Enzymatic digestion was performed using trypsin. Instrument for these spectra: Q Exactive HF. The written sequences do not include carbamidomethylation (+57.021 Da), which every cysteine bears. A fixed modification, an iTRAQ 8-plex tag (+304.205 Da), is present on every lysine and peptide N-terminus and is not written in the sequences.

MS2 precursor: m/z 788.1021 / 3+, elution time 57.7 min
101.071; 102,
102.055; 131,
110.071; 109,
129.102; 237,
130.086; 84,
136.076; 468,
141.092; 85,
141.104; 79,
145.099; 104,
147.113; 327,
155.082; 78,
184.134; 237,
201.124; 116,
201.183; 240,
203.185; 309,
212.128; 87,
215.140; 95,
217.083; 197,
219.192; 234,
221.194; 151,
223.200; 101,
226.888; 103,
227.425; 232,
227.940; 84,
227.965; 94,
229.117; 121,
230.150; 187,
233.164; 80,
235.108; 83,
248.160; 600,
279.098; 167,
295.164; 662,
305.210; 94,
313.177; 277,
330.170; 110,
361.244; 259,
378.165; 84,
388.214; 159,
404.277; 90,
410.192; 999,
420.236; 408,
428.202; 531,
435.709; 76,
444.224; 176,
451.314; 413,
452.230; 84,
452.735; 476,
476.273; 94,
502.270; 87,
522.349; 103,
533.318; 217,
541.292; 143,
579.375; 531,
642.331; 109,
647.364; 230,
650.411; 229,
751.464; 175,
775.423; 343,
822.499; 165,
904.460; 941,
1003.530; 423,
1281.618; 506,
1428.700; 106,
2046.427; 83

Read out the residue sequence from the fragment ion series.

Converting the precursor at m/z 788.1021 (3+) to neutral mass gives 2361.284 Da.

y series from the C-terminal end, starting value H2O + H+ (19.018):
y1 451.314: +432.296 = K(+304.21)
y2 522.349: +71.035 = A
y3 579.375: +57.026 = G
y4 650.411: +71.036 = A
y5 751.464: +101.053 = T
y6 822.499: +71.035 = A
The last y ion falls 1539.79 short of MH+, which corresponds to unidentified residues

Here is the b series, read from the N-terminus and starting from a proton (1.007):
b1 420.236: +419.229 = D with the terminal +304.21
b2 533.318: +113.082 = L/I
b3 647.364: +114.046 = N
b4 775.423: +128.059 = Q
b5 904.460: +129.037 = E
b6 1003.530: +99.070 = V

Joining the ladders at b 1003.530 and y 822.499: 537.27 = unidentified residues

So far the sequence reads DLNQEV{537.27}ATAGAK, with masses in place of the unread parts. Read L as L or I.

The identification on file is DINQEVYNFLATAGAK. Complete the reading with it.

YNFL weighs 537.259, for the gap of 537.27.
Calculated mass 2361.279 Da; observed 2361.284 Da.

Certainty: very high, 99%
Matched peaks:
b5 904.46
y3 579.38
Y immonium 136.08
b6 1003.53
y1 451.31
b1 420.24
b4 775.42
b3 647.36
y4 650.41
b2 533.32
y5 751.46
y6 822.50
E immonium 102.06
y2 522.35
Q immonium 101.07
intact tag 305.21